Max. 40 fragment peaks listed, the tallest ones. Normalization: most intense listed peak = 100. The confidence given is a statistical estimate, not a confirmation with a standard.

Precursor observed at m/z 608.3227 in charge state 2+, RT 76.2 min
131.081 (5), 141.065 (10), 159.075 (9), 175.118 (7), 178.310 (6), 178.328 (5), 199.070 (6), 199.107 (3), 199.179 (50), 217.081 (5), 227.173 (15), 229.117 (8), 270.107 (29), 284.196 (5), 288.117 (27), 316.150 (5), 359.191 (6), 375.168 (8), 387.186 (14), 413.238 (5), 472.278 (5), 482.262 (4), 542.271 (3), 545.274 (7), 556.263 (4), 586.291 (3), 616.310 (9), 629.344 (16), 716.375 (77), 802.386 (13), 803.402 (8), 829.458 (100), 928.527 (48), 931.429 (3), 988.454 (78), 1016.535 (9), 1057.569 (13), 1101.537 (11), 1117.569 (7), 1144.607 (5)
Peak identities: y1 +R = 175.118 | y4 +C(nem)IL = 629.344 | y5 +S = 716.375 | y6 +L = 829.458 | y7 +V = 928.527 | y8 +E = 1057.569 | y9 +S = 1144.607 | b2 +AS = 159.075 | b3 +E = 288.117 | b4 +V = 387.186 | b2-H2O = 141.065 | b3-H2O = 270.107 | b5-H2O = 482.262 | a2 = 131.081 | a4 = 359.191 | int. SE-H2O = 199.070 | int. IL-CO = 199.179 | int. SE = 217.081 | int. IL = 227.173 | int. EV = 229.117 | int. SEV = 316.150
Sequence: ASEVLSC(nem)ILR (confidence 99%)
Calculated monoisotopic mass: 1214.6329 Da
Precursor mass error: -1.7 ppm
Share of listed intensity explained: 70%
Backbone bonds with an ion: 7 of 9
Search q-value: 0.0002
Precursor neutral mass: 1214.631 Da

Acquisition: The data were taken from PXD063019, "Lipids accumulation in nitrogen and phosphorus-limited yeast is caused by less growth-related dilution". The study covers Yarrowia lipolytica and Rhodotorula toruloides. Conditions of this sample: strain: IFO0880; material: cells; method: label-free data-dependent acquisition, Orbitrap Fusion Lumos. Proteins were cut into peptides with trypsin. How were the ions fragmented? By HCD.